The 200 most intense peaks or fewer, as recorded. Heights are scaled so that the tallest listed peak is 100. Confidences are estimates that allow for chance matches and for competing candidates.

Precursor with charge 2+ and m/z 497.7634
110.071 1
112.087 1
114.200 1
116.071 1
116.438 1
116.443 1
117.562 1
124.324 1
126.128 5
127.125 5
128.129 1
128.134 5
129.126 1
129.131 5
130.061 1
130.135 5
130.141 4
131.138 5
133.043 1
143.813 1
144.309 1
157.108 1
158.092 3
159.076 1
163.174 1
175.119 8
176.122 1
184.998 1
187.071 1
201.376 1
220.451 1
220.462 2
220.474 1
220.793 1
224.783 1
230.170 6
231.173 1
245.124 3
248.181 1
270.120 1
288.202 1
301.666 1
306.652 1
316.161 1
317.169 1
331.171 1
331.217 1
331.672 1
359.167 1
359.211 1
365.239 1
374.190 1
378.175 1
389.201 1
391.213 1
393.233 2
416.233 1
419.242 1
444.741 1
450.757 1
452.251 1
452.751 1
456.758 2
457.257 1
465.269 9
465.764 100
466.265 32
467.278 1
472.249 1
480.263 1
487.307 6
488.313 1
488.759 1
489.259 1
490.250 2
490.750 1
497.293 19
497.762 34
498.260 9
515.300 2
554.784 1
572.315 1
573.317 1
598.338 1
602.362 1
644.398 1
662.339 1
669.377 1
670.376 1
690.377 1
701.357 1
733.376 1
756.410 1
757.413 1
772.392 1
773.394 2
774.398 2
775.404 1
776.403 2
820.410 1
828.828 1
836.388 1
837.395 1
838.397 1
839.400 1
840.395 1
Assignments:
465.764,parent-CH4SO(2+)
497.762,parent(2+)
466.265,parent-CH4SO(2+) 13C
498.260,parent(2+) 13C
175.119,y1
230.170,tag ion
487.307,a3
128.134,tag reporter
126.128,tag reporter
130.135,tag reporter
129.131,tag reporter
127.125,tag reporter
131.138,tag reporter
130.141,tag reporter
158.092,y1-NH3
245.124,y2-NH3
515.300,b3
669.377,b5-CH4SO
488.759,parent-H2O(2+)
112.087,R-NH3 immonium
572.315,y6-CH4SO
359.211,b1
598.338,b4-CH4SO
331.217,a1
733.376,b5
756.410,b6-CH4SO
416.233,b2
157.108,y1-H2O
820.410,b6
316.161,y3-NH3
670.376,b5-CH4SO 13C
129.126,tag reporter
573.317,y6-CH4SO 13C
662.339,b4
488.313,a3 13C
176.122,y1 13C
489.259,parent-H2O(2+) 13C
231.173,tag ion 13C
757.413,b6-CH4SO 13C
128.129,tag reporter
Best hit: [+229.1629]-EGVM[+15.9949]ASR
Estimated confidence: 90%
Not ruled out: none
Precursor error: +0.6 ppm; Matched intensity: 77%; Bonds covered: 6 of 6; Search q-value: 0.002; Residues whose order the peaks leave open: none

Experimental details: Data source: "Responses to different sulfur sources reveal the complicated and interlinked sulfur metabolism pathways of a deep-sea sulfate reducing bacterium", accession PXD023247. This one is from Oceanidesulfovibrio marinus. Sample conditions: run type: fraction series; strain: CS1; material: cells. Proteins were digested with trypsin. Fragmentation by HCD; spectra measured on Q Exactive Plus.